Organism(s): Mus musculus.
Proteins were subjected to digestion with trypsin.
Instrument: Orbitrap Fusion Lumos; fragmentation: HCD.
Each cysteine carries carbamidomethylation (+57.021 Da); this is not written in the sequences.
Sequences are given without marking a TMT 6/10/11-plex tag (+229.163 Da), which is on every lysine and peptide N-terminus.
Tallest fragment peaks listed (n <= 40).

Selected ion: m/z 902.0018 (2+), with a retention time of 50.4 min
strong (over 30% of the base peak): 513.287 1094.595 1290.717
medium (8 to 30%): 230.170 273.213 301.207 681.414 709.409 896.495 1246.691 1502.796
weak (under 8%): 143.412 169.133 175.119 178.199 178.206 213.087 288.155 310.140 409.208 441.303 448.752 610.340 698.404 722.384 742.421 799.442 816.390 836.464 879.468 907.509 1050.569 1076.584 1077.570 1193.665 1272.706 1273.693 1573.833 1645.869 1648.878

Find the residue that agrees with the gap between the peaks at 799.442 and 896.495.
Measured gap 97.053 versus residue mass 97.053: a match to proline (P).

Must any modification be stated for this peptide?
The answer is no.

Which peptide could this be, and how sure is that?
APDPVPTPGPASAQLR (0.99)

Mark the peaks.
{"175.119": "y1", "213.087": "internal-PD", "230.170": "cleaved tag", "273.213": "a1", "301.207": "b1", "310.140": "internal-PDP", "409.208": "internal-PDPV", "448.752": "y9^2+", "513.287": "b3", "610.340": "b4", "681.414": "a5", "709.409": "b5", "742.421": "y7", "799.442": "y8", "879.468": "y9-NH3", "896.495": "y9", "907.509": "b7", "1076.584": "y11-H2O", "1077.570": "y11-NH3", "1094.595": "y11", "1193.665": "y12", "1272.706": "y13-H2O", "1273.693": "y13-NH3", "1290.717": "y13", "1502.796": "y15"}